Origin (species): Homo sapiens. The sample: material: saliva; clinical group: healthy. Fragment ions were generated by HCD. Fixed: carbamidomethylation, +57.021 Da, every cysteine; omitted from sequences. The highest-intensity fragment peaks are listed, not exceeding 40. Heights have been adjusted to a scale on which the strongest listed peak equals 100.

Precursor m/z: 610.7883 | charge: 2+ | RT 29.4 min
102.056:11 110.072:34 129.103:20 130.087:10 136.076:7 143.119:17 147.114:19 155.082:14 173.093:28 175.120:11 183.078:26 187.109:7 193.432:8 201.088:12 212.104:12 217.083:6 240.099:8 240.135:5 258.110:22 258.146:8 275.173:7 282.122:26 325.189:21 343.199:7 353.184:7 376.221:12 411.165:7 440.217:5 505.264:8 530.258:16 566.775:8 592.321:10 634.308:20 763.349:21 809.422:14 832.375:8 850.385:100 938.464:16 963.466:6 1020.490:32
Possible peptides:
1) EAGLSEEETQK | 99%
PTMs: none; Molecular formula: C49H81N13O23; Theoretical neutral mass: 1219.5568 Da; Mass error: +4.3 ppm; Cleavages seen: 9 of 10; Source protein: Homeodomain-only protein (HOPX, Q9BPY8); Protein positions: 39-49; Protein's organism: Homo sapiens; Neutral mass: 1219.562 Da; Order not fixed by the main ion series: E1-A2
Labelled peaks:
y1 +K	147.114
y2 +Q	275.173
y3 +T	376.221
y4 +E	505.264
y5 +E	634.308
y6 +E	763.349
y7 +S	850.385
y8 +L	963.466
y9 +G	1020.490
b2 +EA	201.088
b3 +G	258.110
y1-H2O	129.103
y1-NH3	130.087
y2-NH3	258.146
y7-H2O	832.375
b2-H2O	183.078
b3-H2O	240.099
b4-H2O	353.184
b5-H2O	440.217
a1	102.056
a2	173.093
internal-SE	217.083